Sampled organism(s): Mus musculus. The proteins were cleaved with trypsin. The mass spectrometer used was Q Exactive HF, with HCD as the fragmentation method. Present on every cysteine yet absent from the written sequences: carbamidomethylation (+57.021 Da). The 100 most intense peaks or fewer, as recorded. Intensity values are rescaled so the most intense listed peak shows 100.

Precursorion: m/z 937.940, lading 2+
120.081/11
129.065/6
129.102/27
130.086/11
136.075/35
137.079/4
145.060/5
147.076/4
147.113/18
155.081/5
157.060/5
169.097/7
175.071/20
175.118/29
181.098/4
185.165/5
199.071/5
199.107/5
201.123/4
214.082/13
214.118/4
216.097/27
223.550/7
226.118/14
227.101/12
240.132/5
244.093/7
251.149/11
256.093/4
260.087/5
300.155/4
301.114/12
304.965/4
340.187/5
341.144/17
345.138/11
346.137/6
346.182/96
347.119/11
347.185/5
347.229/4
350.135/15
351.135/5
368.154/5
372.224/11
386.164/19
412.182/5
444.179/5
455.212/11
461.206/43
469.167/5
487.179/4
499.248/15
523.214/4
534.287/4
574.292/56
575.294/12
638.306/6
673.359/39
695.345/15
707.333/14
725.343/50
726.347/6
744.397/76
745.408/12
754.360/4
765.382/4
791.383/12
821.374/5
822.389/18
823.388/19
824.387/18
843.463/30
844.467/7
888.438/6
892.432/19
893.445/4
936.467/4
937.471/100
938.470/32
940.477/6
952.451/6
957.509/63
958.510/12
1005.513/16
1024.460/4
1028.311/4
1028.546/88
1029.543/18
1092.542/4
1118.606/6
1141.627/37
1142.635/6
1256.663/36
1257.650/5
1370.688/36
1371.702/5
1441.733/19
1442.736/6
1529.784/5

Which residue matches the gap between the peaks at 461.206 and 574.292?
The peaks are 113.086 apart, matching leucine or isoleucine (L/I) with residue mass 113.084.

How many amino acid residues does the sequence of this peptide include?
A total of 19 residues.

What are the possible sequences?
1. SSGN[Deamidated]SANDLANVAVIDGNR [0.99]

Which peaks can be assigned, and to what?
y3 346.182, y10 1028.546, y7 744.397, y9 957.509, y5 574.292, y4 461.206, y6 673.359, y11 1141.627, y13 1370.688, y12 1256.663, y8 843.463, y1 175.118, b2 175.071, y14 1441.733, y10 iso1 1029.543, b3-H2O 214.082, y9 iso1 958.510, y5 iso1 575.294, int AND 301.114, b4 347.119, y8 iso1 844.467, y11 iso1 1142.635, y14 iso1 1442.736, y9-NH3 940.477, y4-NH3 444.179, y3 iso1 347.185, y13 iso1 1371.702, int SGN[Deamidated] 260.087, b2-H2O 157.060, int SG 145.060, int DLA 300.155, a2 147.076, b6-H2O 487.179, int NV 214.118

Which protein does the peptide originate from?
Elongator complex protein 1 (Elp1, Q7TT37), residues 380 to 398.

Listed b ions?
b2 and b4.